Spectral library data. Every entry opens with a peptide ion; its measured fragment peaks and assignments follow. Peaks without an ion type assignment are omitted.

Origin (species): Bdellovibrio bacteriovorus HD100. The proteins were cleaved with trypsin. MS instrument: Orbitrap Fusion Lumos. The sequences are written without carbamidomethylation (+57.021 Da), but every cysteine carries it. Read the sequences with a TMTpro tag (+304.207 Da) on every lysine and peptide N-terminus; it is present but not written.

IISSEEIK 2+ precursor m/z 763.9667
	305.214 : 33 intact tag
	390.303 : 40 a1
	418.298 : 100 b1
	451.320 : 68 y1
	503.386 : 4 a2
	531.382 : 39 b2
	564.404 : 25 y2
	618.414 : 20 b3
	687.433 : 4 b4-H2O
	693.447 : 18 y3
	705.446 : 9 b4
	822.488 : 8 y4
	834.489 : 14 b5
	909.519 : 14 y5
	910.525 : 15 y5 M+1
	963.531 : 28 b6
	996.550 : 23 y6
	1076.615 : 13 b7
	1109.635 : 17 y7
Probability correct: 0.99

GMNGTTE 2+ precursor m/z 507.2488
	148.060 : 57 y1
	231.097 : 41 y2-H2O
	249.108 : 78 y2
	305.215 : 20 intact tag
	362.235 : 76 b1
	493.275 : 100 b2
	607.320 : 64 b3
	664.339 : 90 b4
	737.391 : 40 a5
	747.376 : 48 b5-H2O
	765.389 : 21 b5
Probability correct: 0.99

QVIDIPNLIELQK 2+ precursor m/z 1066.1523
	212.103 : 3 internal PN
	305.214 : 10 intact tag
	325.186 : 8 internal IPN
	405.278 : 6 a1
	433.272 : 47 b1
	438.271 : 3 internal IPNL
	451.319 : 28 y1
	504.345 : 9 a2
	532.340 : 35 b2
	562.349 : 5 y2-NH3
	567.314 : 5 internal PNLIE
	579.378 : 20 y2
	617.429 : 4 a3
	645.425 : 21 b3
	680.399 : 3 internal PNLIEL
	692.461 : 20 y3
	760.451 : 100 b4
	803.492 : 3 y4-H2O
	821.505 : 24 y4
	845.539 : 8 a5
	873.535 : 58 b5
	934.586 : 7 y5
	1057.641 : 7 parent-NH3²⁺
	1084.632 : 6 b7
	1161.715 : 3 y7
	1169.724 : 2 a8
	1197.710 : 6 b8
	1198.718 : 6 b8 M+1
	1258.766 : 37 y8
	1259.770 : 45 y8 M+1
	1310.808 : 4 b9
	1371.848 : 7 y9
	1439.843 : 2 b10
	1440.848 : 4 b10 M+1
	1486.885 : 5 y10
	1487.881 : 7 y10 M+1
	1599.967 : 3 y11
	1600.966 : 6 y11 M+1
	1681.992 : 3 y12-NH3
	1699.030 : 3 y12
	1700.032 : 5 y12 M+1
Probability correct: 0.99

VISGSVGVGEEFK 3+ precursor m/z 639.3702
	187.071 : 20 internal GE
	214.118 : 5 internal GVG
	241.082 : 4 internal EE-H2O
	259.092 : 4 internal EE
	286.140 : 3 internal VGE
	299.698 : 6 y2²⁺
	305.214 : 9 intact tag
	316.113 : 13 internal GEE
	343.161 : 4 internal GVGE
	376.288 : 7 a1
	404.283 : 34 b1
	451.320 : 99 y1
	517.367 : 36 b2
	526.291 : 2 y7-H2O²⁺
	586.389 : 4 b3-H2O
	598.388 : 100 y2
	604.399 : 15 b3
	643.409 : 7 b4-H2O
	661.420 : 26 b4
	709.420 : 12 y3-H2O
	720.458 : 10 a5
	727.430 : 39 y3
	730.441 : 52 b5-H2O
	748.452 : 81 b5
	819.527 : 8 a6
	829.510 : 15 b6-H2O
	838.465 : 3 y4-H2O
	847.520 : 30 b6
	856.474 : 13 y4
	886.531 : 4 b7-H2O
	895.485 : 6 y5-H2O
	904.541 : 98 b7
	913.494 : 48 y5
	975.619 : 5 a8
	1003.609 : 15 b8
	1012.563 : 3 y6
	1060.635 : 5 b9
	1069.586 : 7 y7
Probability correct: 0.99

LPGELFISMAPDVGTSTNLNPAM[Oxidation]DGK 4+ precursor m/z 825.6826
	120.081 : 29 imm(F)
	213.087 : 11 internal PD
	219.080 : 4 internal SM
	233.164 : 5 internal LF-CO
	261.159 : 4 internal LF
	284.123 : 7 internal PGE
	290.117 : 3 internal SMA
	305.215 : 3 intact tag
	312.155 : 7 internal PDV
	316.132 : 3 internal PAM[Oxidation]
	330.181 : 20 internal FIS-H2O
	348.191 : 4 internal FIS
	385.705 : 5 y4²⁺
	390.304 : 6 a1
	418.298 : 44 b1
	437.752 : 7 y6-CH4SO²⁺
	451.319 : 8 y1
	469.749 : 23 y6²⁺
	508.342 : 35 y2
	544.275 : 5 internal PGELF
	623.368 : 24 y3
	657.359 : 3 internal PGELFI
	701.414 : 52 b4
	706.404 : 14 y4-CH4SO
	770.404 : 17 y4
	777.440 : 5 y5-CH4SO
	814.498 : 100 b5
	841.440 : 8 y5
	874.494 : 30 y6-CH4SO
	938.492 : 38 y6
	961.567 : 41 b6
	968.983 : 4 y16²⁺
	969.486 : 6 y16²⁺ M+1
	988.539 : 8 y7-CH4SO
	1052.532 : 11 y7
	1074.653 : 8 b7
	1143.674 : 13 b8-H2O
	1161.689 : 5 b8
	1274.716 : 3 b9-H2O
	1363.766 : 5 b10
	1364.761 : 6 b10 M+1
Probability correct: 0.99